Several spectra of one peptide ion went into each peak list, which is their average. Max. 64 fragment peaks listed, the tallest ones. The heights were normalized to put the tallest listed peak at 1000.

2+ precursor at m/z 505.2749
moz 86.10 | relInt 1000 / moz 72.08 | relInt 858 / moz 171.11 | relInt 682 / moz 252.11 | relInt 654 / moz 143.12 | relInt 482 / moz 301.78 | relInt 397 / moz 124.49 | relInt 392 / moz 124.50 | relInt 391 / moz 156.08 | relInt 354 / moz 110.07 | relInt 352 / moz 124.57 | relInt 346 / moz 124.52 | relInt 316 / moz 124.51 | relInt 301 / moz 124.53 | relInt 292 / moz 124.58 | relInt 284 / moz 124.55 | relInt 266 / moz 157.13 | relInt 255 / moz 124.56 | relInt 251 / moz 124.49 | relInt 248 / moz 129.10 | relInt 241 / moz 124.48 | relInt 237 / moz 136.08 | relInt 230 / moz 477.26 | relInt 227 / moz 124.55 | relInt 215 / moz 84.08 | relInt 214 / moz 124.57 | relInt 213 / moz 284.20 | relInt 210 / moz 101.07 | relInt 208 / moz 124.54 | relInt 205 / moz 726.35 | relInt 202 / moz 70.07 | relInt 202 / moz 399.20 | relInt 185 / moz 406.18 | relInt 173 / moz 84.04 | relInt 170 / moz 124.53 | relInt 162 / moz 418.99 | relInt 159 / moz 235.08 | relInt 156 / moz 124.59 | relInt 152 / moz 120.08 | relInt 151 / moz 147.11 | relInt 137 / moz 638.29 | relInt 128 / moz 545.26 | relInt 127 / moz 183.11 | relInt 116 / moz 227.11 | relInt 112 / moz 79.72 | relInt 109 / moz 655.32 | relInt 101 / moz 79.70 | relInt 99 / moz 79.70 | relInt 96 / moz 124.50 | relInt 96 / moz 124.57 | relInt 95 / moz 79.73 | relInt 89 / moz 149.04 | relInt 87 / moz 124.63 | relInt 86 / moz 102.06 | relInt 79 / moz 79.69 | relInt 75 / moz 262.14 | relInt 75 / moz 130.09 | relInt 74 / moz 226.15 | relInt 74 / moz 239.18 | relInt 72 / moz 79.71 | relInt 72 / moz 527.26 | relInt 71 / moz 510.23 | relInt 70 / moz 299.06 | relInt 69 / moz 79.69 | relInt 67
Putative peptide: VALAQQATAH (0.99)
Mods: none
Molecular formula: C43H72N14O14
Bond coverage: 7 of 9
Protein: Phosphopantetheine adenylyltransferase (coaD, P0A6I6)
Organism: Escherichia coli
Order not fixed by the main ion series: V1-A2, A7-T8
Assigned peaks:
moz 86.10 | relInt 1000 | id imm. L/I / moz 72.08 | relInt 858 | id imm. V / moz 171.11 | relInt 682 | id b2 / moz 252.11 | relInt 654 | id unknown / moz 143.12 | relInt 482 | id a2 / moz 301.78 | relInt 397 | id unknown / moz 124.49 | relInt 392 | id unknown / moz 124.50 | relInt 391 | id unknown / moz 156.08 | relInt 354 | id y1 / moz 110.07 | relInt 352 | id imm. H / moz 124.57 | relInt 346 | id unknown / moz 124.52 | relInt 316 | id unknown / moz 124.51 | relInt 301 | id unknown / moz 124.53 | relInt 292 | id unknown / moz 124.58 | relInt 284 | id unknown / moz 124.55 | relInt 266 | id unknown / moz 157.13 | relInt 255 | id unknown / moz 124.56 | relInt 251 | id unknown / moz 124.49 | relInt 248 | id unknown / moz 129.10 | relInt 241 | id unknown / moz 124.48 | relInt 237 | id unknown / moz 136.08 | relInt 230 | id unknown / moz 477.26 | relInt 227 | id unknown / moz 124.55 | relInt 215 | id unknown / moz 84.08 | relInt 214 | id unknown / moz 124.57 | relInt 213 | id unknown / moz 284.20 | relInt 210 | id b3 / moz 101.07 | relInt 208 | id imm. Q / moz 124.54 | relInt 205 | id unknown / moz 726.35 | relInt 202 | id y7 / moz 70.07 | relInt 202 | id unknown / moz 399.20 | relInt 185 | id y4 / moz 406.18 | relInt 173 | id unknown / moz 84.04 | relInt 170 | id imm. Q-NH3 / moz 124.53 | relInt 162 | id unknown / moz 418.99 | relInt 159 | id unknown / moz 235.08 | relInt 156 | id unknown / moz 124.59 | relInt 152 | id unknown / moz 120.08 | relInt 151 | id unknown / moz 147.11 | relInt 137 | id unknown / moz 638.29 | relInt 128 | id y6-NH3 / moz 545.26 | relInt 127 | id unknown / moz 183.11 | relInt 116 | id unknown / moz 227.11 | relInt 112 | id y2 / moz 79.72 | relInt 109 | id unknown / moz 655.32 | relInt 101 | id y6 / moz 79.70 | relInt 99 | id unknown / moz 79.70 | relInt 96 | id unknown / moz 124.50 | relInt 96 | id unknown / moz 124.57 | relInt 95 | id unknown / moz 79.73 | relInt 89 | id unknown / moz 149.04 | relInt 87 | id unknown / moz 124.63 | relInt 86 | id unknown / moz 102.06 | relInt 79 | id unknown / moz 79.69 | relInt 75 | id unknown / moz 262.14 | relInt 75 | id unknown / moz 130.09 | relInt 74 | id unknown / moz 226.15 | relInt 74 | id unknown / moz 239.18 | relInt 72 | id unknown / moz 79.71 | relInt 72 | id unknown / moz 527.26 | relInt 71 | id y5 / moz 510.23 | relInt 70 | id y5-NH3 / moz 299.06 | relInt 69 | id unknown / moz 79.69 | relInt 67 | id unknown

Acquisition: organism=Escherichia coli. Precursors were fragmented using HCD.